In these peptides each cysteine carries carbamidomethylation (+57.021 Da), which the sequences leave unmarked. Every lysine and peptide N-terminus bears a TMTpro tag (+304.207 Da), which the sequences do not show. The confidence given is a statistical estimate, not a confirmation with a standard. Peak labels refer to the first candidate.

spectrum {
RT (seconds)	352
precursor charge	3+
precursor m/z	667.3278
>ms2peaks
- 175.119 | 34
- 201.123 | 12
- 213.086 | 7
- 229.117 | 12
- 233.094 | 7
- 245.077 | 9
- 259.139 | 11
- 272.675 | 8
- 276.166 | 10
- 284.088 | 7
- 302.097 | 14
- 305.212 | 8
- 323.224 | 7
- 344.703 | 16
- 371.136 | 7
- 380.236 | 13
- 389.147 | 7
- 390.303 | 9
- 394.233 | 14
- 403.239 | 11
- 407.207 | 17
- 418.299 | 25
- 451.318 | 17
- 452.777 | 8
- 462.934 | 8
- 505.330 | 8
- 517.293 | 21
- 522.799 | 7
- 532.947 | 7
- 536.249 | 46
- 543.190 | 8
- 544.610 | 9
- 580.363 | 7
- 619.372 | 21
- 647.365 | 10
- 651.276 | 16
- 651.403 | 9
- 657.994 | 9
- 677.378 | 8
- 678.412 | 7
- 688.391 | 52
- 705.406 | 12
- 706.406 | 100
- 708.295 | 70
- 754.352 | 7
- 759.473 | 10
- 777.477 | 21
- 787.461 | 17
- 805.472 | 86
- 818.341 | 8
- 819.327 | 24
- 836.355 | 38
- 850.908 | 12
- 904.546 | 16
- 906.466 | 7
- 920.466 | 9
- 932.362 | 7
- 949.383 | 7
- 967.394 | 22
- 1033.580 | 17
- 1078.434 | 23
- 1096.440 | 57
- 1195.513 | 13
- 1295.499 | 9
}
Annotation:
ion	m/z
y(1)	175.119
int. VE-CO	201.123
int. VE	229.117
int. MT	233.094
int. DE	245.077
y(2)-NH3	259.139
y(2)	276.166
int. GDE-H2O	284.088
int. GDE	302.097
whole tag	305.212
int. EMQ-H2O	371.136
int. EMQ	389.147
a(1)	390.303
y(3)	407.207
b(1)	418.299
b(2)	505.330
y(4)	536.249
b(4)	619.372
y(5)	651.276
a(5)	678.412
b(5)-H2O	688.391
b(5)	706.406
y(6)	708.295
a(6)	777.477
b(6)-H2O	787.461
b(6)	805.472
y(7)-H2O	818.341
y(7)-NH3	819.327
y(7)	836.355
b(7)	904.546
y(8)-H2O	949.383
y(8)	967.394
b(8)	1033.580
y(9)-H2O	1078.434
y(9)	1096.440
y(10)	1195.513
Assignment: ISGGSVVEMQGDEMTR 0.99
Modified residues: only the fixed ones; Molecular formula: C75[13C]7H139N21[15N]2O30S2; Explained intensity: 76%; Bond coverage: 14 of 15; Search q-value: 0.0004; Observed mass: 1998.962 Da; Order taken from the database: none

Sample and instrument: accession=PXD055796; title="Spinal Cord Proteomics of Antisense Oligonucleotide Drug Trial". Sample species: Homo sapiens. Conditions of this sample: run type: fraction series; material: spinal cord tissue; extract: high-pH reversed-phase peptide fraction; fraction: 57. Proteins were digested with trypsin. Instrument and fragmentation method: Orbitrap Astral, HCD.